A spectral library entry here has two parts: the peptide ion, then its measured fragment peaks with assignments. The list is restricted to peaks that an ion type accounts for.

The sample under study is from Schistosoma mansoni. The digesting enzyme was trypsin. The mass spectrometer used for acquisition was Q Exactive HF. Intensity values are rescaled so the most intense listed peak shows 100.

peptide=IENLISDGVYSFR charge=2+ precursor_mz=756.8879
120.081 : 23 (imm. F)
136.075 : 23 (imm. Y)
175.118 : 21 (y(1))
215.139 : 12 (a(2))
243.134 : 13 (b(2))
357.176 : 22 (b(3))
728.370 : 64 (y(6))
930.429 : 100 (y(8))
1043.518 : 82 (y(9))
Confidence: 99%

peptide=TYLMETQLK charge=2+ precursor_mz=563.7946
84.045 : 10 (imm. E-H2O)
84.081 : 11 (imm. K-NH3)
86.097 : 45 (imm. L/I)
101.071 : 10 (imm. Q)
102.055 : 3 (imm. E)
129.102 : 10 (y(1)-H2O)
130.086 : 6 (y(1)-NH3)
136.076 : 24 (imm. Y)
147.112 : 6 (y(1))
230.113 : 6 (internal TQ)
237.123 : 100 (a(2))
260.196 : 4 (y(2))
265.117 : 22 (b(2))
374.174 : 4 (internal LME)
388.255 : 3 (y(3))
489.302 : 17 (y(4))
618.343 : 15 (y(5))
749.387 : 30 (y(6))
862.469 : 42 (y(7))
Confidence: 99%